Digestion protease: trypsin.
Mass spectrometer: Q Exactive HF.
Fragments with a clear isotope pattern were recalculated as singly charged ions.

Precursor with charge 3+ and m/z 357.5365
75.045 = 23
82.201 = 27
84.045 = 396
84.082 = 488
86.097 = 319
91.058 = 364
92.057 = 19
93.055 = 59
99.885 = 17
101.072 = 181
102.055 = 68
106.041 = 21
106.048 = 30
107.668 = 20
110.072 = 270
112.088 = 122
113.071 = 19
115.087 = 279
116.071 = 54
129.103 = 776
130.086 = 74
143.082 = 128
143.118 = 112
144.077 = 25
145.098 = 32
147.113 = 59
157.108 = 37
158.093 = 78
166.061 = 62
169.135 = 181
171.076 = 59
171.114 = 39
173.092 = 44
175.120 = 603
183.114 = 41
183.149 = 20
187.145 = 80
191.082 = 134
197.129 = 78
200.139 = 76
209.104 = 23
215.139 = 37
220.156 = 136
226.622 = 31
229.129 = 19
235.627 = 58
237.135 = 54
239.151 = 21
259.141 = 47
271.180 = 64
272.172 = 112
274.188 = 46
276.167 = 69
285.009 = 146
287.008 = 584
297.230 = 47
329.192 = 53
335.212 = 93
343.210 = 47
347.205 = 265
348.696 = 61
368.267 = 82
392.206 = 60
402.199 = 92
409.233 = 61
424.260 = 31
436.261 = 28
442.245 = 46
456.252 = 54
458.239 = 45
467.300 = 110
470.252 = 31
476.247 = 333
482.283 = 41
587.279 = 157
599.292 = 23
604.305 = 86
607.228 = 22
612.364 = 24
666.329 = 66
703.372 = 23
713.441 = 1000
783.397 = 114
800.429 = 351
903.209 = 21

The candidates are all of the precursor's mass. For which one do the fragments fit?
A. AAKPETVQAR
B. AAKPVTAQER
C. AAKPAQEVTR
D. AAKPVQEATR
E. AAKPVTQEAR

AAKPVQEATR, listed as D.

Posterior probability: 0.99
Identified fragments:
- immonium E-H2O, 84.05
- immonium K-NH3, 84.08
- immonium Q, 101.07
- immonium E, 102.06
- immonium R-NH3, 112.09
- a2, 115.09
- b2, 143.08
- y1-H2O, 157.11
- y1-NH3, 158.09
- y1, 175.12
- y2-NH3, 259.14
- b3, 271.18
- y2, 276.17
- y3-H2O, 329.19
- y3, 347.21
- y7-NH3(2+), 392.21
- y8-NH3(2+), 456.25
- y4-H2O, 458.24
- b5, 467.30
- y4, 476.25
- y5-NH3, 587.28
- y5, 604.31
- y6, 703.37
- y7-NH3, 783.40
- y7, 800.43